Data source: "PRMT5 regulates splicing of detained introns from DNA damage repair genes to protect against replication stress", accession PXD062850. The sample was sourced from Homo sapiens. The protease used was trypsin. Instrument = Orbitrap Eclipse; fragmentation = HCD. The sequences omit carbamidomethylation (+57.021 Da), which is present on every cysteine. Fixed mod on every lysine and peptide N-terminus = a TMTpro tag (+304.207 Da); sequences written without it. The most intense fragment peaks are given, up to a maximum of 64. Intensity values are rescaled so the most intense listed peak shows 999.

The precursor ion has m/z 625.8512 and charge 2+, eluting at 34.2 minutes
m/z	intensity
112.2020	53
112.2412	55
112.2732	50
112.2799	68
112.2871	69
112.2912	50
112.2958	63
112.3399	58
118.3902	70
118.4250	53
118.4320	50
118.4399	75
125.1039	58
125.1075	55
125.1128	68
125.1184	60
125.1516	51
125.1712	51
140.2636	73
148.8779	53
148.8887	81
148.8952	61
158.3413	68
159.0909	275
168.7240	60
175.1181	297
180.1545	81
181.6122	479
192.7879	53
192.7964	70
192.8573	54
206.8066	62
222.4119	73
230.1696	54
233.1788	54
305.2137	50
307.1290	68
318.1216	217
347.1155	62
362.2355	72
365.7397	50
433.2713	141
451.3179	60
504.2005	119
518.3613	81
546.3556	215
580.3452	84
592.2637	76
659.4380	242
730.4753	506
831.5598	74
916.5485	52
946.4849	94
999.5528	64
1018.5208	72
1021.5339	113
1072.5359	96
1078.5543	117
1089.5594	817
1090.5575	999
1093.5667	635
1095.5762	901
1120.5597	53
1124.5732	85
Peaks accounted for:
175.1181	y1 +R
592.2637	y4 +AWC
362.2355	b1 +G
433.2713	b2 +A
546.3556	b3 +L
659.4380	b4 +L
730.4753	b5 +A
916.5485	b6 +W
318.1216	y2-NH3
504.2005	y3-NH3
518.3613	a3
159.0909	imm(W)
305.2137	whole tag
Rank 1: GALLAWCR (prob. 99%)
Modifications: only the fixed ones; Calculated monoisotopic mass: 1249.6926 Da; Species: Homo sapiens; Neutral mass: 1249.688 Da; Residues the ladder does not order: none